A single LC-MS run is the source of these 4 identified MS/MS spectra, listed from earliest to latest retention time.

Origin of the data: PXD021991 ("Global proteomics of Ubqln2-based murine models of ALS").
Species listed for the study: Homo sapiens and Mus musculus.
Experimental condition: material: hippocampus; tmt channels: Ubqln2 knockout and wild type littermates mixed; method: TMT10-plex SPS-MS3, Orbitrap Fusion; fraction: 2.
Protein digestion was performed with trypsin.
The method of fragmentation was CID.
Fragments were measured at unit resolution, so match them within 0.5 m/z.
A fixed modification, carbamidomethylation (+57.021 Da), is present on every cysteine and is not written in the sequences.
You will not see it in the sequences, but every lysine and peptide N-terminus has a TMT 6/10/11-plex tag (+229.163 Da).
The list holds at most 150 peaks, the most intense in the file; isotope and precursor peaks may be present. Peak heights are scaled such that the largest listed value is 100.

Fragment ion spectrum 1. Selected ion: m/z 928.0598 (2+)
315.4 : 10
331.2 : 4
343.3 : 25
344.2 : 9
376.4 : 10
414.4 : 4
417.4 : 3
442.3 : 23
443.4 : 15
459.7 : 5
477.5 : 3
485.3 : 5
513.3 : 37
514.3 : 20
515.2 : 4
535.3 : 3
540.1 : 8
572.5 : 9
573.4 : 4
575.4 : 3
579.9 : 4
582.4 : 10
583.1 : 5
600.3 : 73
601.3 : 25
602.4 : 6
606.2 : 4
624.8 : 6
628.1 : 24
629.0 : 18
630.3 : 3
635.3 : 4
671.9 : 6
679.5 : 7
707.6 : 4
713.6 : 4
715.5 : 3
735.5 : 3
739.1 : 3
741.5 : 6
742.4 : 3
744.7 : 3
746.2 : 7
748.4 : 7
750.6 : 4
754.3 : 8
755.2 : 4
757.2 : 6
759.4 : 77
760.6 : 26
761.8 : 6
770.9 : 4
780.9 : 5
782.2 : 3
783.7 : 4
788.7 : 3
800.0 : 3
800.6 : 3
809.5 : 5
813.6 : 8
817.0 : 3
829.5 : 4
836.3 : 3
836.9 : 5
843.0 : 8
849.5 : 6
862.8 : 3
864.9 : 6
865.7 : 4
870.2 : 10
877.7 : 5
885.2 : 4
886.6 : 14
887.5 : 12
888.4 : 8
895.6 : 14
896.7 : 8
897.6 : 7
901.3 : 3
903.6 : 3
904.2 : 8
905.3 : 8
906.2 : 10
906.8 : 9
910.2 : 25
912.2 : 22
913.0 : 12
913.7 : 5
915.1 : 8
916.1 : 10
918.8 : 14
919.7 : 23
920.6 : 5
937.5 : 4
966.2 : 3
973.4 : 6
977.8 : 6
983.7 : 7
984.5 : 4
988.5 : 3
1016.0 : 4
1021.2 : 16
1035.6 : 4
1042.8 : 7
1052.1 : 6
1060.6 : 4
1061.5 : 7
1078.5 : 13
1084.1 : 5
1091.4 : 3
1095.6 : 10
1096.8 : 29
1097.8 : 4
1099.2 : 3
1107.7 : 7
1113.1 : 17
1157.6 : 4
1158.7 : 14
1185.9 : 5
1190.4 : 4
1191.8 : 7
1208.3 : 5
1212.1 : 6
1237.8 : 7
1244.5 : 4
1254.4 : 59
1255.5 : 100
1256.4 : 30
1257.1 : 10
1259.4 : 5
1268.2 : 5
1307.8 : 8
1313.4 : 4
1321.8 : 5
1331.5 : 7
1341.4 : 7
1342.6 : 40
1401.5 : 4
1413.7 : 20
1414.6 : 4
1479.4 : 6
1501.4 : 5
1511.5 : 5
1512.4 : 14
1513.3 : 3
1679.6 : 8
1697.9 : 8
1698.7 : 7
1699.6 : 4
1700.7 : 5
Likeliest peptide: IVASPPSTLPQGTK at M+1, 85%; or IVASPPSTLPQ(+0.98)GTK, 15%
Formula: C78[13C]8H146N18[15N]2O24 | Explained intensity: 30% | Measured neutral mass: 1854.105 Da (M+1 peak) | Residues whose order the peaks leave open: S7-L9, P10-T13
Marked peaks, taking the likeliest candidate: 759.4 [y5], 600.3 [b4], 1254.4 [y10], 513.3 [b3], 760.6 [y5+i], 343.3 [b1], 601.3 [b4+i], 628.1 [y10(2+)], 442.3 [b2], 918.8 [p-18(2+)], 582.4 [b4-18], 376.4 [y1], 1095.6 [b9], 679.5 [b5-18], 741.5 [y5-18], 485.3 [a3], 1157.6 [y9], 1060.6 [y8], 414.4 [a2]

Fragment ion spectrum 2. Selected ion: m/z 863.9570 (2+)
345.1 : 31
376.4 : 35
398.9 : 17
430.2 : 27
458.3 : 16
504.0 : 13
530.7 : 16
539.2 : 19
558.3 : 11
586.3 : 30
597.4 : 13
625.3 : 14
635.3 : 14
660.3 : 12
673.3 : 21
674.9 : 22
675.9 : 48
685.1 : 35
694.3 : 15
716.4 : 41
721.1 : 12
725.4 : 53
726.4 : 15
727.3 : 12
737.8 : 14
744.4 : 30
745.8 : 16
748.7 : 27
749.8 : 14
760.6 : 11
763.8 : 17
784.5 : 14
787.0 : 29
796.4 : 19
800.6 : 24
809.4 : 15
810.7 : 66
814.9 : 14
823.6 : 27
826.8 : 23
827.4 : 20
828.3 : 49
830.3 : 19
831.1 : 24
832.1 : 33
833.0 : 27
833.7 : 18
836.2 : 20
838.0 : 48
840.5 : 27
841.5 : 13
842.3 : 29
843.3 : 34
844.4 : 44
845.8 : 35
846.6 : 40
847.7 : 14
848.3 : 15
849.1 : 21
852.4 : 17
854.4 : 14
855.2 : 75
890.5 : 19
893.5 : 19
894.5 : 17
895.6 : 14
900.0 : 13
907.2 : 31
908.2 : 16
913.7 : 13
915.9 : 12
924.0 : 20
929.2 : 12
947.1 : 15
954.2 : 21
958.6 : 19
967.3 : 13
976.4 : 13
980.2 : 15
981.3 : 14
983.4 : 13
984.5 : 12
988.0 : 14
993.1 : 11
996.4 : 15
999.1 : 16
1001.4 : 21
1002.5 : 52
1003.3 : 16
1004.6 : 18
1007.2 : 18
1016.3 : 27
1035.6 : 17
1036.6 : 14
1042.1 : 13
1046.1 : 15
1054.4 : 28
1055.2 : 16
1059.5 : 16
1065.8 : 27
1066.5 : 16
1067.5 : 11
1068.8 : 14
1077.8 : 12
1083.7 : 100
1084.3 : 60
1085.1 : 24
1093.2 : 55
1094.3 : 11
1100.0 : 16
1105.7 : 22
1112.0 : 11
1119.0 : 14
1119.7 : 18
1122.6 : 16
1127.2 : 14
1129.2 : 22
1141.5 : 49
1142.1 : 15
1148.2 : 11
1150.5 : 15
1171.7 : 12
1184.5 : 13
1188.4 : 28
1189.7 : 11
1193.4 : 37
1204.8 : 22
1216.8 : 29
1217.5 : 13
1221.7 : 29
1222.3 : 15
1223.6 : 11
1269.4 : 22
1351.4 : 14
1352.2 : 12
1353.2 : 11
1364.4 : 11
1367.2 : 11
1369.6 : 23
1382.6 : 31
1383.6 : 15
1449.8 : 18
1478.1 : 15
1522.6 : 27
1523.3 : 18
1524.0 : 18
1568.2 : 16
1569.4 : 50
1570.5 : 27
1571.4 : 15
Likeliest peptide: N(+0.98)LQSAEEWYK, 99%
Formula: C73[13C]8H121N15[15N]2O24 | Explained intensity: 19% | Measured neutral mass: 1725.899 Da | Residues whose order the peaks leave open: none
Marked peaks: 855.2 [p-18(2+)], 725.4 [y3], 1002.5 [b7], 1141.5 [y7], 376.4 [y1], 345.1 [b1], 1382.6 [y9], 744.4 [b5], 586.3 [b3], 1188.4 [b8], 1054.4 [y6], 430.2 [a2], 1269.4 [y8], 673.3 [b4], 539.2 [y2], 458.3 [b2], 1003.3 [b7+i], 1383.6 [y9+i], 854.4 [y4], 983.4 [y5], 558.3 [a3]

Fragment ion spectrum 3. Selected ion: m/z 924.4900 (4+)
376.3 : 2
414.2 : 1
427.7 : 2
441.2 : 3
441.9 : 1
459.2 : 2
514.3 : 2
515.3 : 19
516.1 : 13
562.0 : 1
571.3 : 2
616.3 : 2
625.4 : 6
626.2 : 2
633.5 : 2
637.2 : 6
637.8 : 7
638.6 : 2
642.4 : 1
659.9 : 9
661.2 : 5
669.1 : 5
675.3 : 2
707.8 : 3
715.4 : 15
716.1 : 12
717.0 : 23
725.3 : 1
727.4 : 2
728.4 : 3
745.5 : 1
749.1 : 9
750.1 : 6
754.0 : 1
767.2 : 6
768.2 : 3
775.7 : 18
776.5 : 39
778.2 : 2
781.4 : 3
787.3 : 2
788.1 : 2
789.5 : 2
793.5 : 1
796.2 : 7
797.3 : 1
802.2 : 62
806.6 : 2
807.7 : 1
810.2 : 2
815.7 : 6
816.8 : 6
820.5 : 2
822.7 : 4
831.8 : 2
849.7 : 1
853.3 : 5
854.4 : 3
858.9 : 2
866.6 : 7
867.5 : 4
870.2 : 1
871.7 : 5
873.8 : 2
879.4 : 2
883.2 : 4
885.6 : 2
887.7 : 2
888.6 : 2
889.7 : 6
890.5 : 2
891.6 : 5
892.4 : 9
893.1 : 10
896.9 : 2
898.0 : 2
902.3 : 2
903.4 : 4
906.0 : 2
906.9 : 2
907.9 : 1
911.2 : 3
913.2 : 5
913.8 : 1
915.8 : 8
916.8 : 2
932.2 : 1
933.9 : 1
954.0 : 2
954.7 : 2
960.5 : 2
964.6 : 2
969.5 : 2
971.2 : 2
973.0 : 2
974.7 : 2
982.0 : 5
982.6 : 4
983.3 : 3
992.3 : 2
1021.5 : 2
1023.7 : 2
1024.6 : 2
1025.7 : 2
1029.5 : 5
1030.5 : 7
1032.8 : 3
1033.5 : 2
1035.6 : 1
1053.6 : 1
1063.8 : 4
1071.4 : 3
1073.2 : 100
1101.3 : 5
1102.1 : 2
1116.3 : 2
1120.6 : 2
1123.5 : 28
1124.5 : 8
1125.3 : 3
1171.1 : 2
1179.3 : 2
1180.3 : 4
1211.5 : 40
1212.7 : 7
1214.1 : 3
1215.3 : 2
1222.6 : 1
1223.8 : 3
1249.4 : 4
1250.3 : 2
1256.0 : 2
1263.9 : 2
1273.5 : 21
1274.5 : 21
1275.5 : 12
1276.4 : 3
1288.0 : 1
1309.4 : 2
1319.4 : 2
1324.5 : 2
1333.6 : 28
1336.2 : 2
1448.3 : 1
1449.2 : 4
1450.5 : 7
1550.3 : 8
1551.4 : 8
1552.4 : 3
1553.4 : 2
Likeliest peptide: TQSESETQESLTPSEVTKPFPPSDASVK at M+1, 99%
Formula: C152[13C]12H264N35[15N]3O57 | Explained intensity: 23% | Measured neutral mass: 3693.931 Da (M+1 peak) | Residues whose order the peaks leave open: T1-E4, S5-E6, E9-L11, P13-K18, P19-F20, P21-K28
Marked peaks: 1211.5 [b18(2+)], 1123.5 [y17(2+)], 1333.6 [b20(2+)], 1274.5 [y10+i], 1273.5 [y10], 515.3 [y8(2+)], 715.4 [y16(3+)], 749.1 [y17(3+)], 891.6 [b6], 1029.5 [y8], 1120.6 [b8], 675.3 [b4], 992.3 [b7]

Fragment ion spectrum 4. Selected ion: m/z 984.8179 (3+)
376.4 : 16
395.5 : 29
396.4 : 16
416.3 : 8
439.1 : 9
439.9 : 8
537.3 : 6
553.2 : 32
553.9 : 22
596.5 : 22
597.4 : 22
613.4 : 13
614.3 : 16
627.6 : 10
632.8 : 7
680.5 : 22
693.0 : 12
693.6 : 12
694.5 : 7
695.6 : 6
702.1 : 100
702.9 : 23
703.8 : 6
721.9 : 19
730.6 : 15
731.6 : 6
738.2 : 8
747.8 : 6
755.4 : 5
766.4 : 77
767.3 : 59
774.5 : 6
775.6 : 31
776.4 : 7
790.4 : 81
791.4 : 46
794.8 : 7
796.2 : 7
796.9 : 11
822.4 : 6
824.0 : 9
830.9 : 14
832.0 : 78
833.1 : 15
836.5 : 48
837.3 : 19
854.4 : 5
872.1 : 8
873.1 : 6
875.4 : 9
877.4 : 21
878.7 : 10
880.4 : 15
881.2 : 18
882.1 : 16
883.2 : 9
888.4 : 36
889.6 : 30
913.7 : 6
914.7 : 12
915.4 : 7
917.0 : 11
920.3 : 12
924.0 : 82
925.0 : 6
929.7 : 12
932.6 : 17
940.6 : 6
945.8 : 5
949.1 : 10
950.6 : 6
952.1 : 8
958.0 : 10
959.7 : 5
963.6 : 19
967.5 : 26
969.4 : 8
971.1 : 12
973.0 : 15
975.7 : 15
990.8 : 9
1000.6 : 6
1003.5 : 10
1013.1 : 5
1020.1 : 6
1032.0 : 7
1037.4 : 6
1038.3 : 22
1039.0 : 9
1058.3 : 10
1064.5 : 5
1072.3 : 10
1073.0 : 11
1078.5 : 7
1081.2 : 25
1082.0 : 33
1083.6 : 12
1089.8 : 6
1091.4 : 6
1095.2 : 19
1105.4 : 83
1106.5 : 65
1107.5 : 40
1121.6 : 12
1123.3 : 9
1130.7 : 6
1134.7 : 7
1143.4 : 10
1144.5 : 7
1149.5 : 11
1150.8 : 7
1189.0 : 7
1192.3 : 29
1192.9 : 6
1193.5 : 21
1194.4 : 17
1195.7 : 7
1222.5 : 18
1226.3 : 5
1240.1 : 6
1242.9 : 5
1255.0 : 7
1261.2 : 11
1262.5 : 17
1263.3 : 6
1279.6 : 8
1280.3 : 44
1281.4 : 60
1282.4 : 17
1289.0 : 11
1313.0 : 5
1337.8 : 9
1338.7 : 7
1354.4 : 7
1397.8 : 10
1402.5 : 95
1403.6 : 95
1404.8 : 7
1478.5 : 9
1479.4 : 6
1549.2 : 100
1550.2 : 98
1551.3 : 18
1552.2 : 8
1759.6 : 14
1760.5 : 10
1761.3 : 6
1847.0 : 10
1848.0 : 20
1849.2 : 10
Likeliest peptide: YAYFN(+0.98)GCSSPTAPLSPMSPPGYK at M+1, 90%
Formula: C129[13C]8H201N27[15N]2O39S2 | Explained intensity: 37% | Measured neutral mass: 2951.432 Da (M+1 peak) | Residues whose order the peaks leave open: Y1-N5, C7-S9, P10-T11, P16-M17, P19-K23
Marked peaks: 702.1 [y11(2+)], 1403.6 [y11+i], 1402.5 [y11], 1105.4 [y8], 924.0 [b15(2+)], 790.4 [y5], 766.4 [b12-18(2+)], 1106.5 [y8+i], 836.5 [y14(2+)], 791.4 [y5+i], 1280.3 [b9 or y22(2+)], 1082.0 [b18(2+)], 553.2 [y8(2+)], 775.6 [b12(2+)], 1192.3 [y9], 877.4 [y6], 880.4 [b14(2+) or y15(2+)], 1759.6 [b14], 1003.5 [y17(2+)], 1760.5 [b14+i], 1478.5 [b11], 439.1 [y6(2+)], 824.0 [b13(2+)], 1032.0 [y18(2+)], 1479.4 [b11+i]